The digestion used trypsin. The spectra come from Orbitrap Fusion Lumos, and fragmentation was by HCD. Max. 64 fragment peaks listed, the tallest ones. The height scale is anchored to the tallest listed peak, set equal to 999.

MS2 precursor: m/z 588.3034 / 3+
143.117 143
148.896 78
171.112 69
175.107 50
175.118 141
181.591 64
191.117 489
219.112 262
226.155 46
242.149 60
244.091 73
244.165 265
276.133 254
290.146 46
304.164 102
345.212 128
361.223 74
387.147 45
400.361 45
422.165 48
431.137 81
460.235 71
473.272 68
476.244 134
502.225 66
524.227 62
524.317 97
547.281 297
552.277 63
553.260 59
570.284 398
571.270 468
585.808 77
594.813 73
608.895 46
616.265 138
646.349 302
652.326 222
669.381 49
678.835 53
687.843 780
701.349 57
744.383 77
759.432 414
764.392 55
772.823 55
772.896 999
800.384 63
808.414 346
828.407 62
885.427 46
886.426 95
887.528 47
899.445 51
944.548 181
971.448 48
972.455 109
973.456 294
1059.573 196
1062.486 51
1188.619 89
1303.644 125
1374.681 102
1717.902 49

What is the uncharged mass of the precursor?
The expression (m/z − 1.00728) × 3 evaluates to 1761.888 Da.

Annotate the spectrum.
175.118 -> y(1) +R; 304.164 -> y(2) +E; 476.244 -> y(4) +TA; 547.281 -> y(5) +A; 646.349 -> y(6) +V; 759.432 -> y(7) +L; 887.528 -> y(8) +K; 944.548 -> y(9) +G; 1059.573 -> y(10) +D; 1188.619 -> y(11) +E; 594.813 -> y(11)++; 1303.644 -> y(12) +D; 652.326 -> y(12)++; 1374.681 -> y(13) +A; 687.843 -> y(13)++; 744.383 -> y(14)++ +I; 772.896 -> y(15)++ +G; 808.414 -> y(16)++ +A; 219.112 -> b(2) +FA; 276.133 -> b(3) +G; 585.808 -> y(11)-H2O++; 678.835 -> y(13)-H2O++; 191.117 -> a(2); 143.117 -> internal GI-CO; 171.112 -> internal GI; 242.149 -> internal AGI; 431.137 -> internal ADED

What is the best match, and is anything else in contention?
1) FAGIADEDGKLVATAER (almost certain)

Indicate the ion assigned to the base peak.
m/z 772.896 corresponds to y(15)++, i.e. the last 15 residues (GIADEDGKLVATAER), charge 2+.